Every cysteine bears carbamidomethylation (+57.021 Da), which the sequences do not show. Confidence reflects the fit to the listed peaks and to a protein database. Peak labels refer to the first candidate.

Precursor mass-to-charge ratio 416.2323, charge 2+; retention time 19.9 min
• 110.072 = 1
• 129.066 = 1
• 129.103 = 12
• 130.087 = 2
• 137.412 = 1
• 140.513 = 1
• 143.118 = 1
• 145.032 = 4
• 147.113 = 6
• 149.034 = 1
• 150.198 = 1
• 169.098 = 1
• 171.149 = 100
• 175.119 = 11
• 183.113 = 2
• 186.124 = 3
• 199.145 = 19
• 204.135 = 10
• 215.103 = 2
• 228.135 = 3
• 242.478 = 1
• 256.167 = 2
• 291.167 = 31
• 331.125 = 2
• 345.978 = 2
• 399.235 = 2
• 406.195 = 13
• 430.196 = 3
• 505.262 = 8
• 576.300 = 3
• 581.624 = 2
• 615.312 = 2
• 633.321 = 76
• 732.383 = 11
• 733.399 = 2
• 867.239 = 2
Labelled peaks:
y1	147.113
y2	204.135
y3	291.167
y4	406.195
y5	505.262
y6	576.300
y7	633.321
y8	732.383
b2	199.145
b3	256.167
y1-H2O	129.103
y1-NH3	130.087
y2-H2O	186.124
y7-H2O	615.312
a2	171.149
int(GA)	129.066
int(VD)	215.103
int(VGA)	228.135
Putative IDs:
  VVGAVDSGK 0.99
Modifications: none
Chemical formula: C35H62N10O13
Explained intensity: 89%
Bonds covered: 8 of 8
Protein: Tigger transposable element-derived protein 6 (TIGD6, Q17RP2)
Taxon: Homo sapiens
Measured neutral mass: 830.450 Da
Order not shown by the fragments: none

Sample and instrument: The sample was taken from Homo sapiens. Proteins were subjected to digestion with trypsin. Dissociation method: HCD.